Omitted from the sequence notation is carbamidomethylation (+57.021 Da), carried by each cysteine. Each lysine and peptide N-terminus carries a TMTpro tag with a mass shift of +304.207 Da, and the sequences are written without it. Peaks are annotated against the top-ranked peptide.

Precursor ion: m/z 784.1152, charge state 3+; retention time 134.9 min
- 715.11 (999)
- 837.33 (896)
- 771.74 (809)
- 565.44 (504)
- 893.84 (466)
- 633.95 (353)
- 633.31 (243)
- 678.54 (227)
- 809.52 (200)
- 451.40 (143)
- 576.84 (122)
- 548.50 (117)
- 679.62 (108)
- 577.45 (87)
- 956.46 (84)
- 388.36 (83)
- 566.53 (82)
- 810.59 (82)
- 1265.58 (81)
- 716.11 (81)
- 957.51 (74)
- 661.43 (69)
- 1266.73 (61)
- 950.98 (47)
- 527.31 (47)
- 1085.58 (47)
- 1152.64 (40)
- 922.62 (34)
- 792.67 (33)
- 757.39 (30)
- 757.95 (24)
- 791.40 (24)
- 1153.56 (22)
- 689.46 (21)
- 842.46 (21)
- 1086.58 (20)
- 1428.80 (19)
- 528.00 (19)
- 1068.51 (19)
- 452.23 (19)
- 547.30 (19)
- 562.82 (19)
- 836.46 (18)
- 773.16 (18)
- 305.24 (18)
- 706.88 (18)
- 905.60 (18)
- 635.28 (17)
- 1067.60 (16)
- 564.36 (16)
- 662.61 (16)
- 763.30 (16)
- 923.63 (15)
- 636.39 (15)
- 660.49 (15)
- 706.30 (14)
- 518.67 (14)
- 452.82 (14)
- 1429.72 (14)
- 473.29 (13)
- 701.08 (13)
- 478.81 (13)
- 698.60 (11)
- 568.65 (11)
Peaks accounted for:
715.11,b10^2
837.33,b12^2
771.74,b11^2
565.44,y2
893.84,b13^2
633.31,b9^2
678.54,y3
809.52,y4
451.40,y1
576.84,b8^2
548.50,y2-17 or b3-18
679.62,y3+i
956.46,b6
810.59,y4+i
1265.58,b9
1266.73,b9+i
950.98,b14^2
527.31,b7^2
1085.58,y6
1152.64,b8
922.62,y5
792.67,y4-17
791.40,y4-18
1153.56,b8+i
842.46,b5
1086.58,y6+i
452.23,y1+i
923.63,y5+i
Best candidate: SSSIYNPVIYIMLNK
Estimated confidence: 99%
Mods: only the fixed ones
Molecular formula: C96[13C]14H178N20[15N]4O29S
Monoisotopic mass: 2349.3263 Da
Precursor error: -1.1 ppm
Intensity explained: 81%
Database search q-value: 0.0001
Protein match: Rhodopsin (Rho, P15409)
Organism: Mus musculus

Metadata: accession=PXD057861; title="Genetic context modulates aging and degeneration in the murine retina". The sample originates from Mus musculus. Sample conditions: material: retina; mixed conditions: nine mouse strains at 4, 12 and 18 months, both sexes, plus pooled carrier channel. Protein cleavage by trypsin. Fragmentation: CID; instrument: Orbitrap Eclipse. Expect fragment mass errors of up to 0.5 m/z.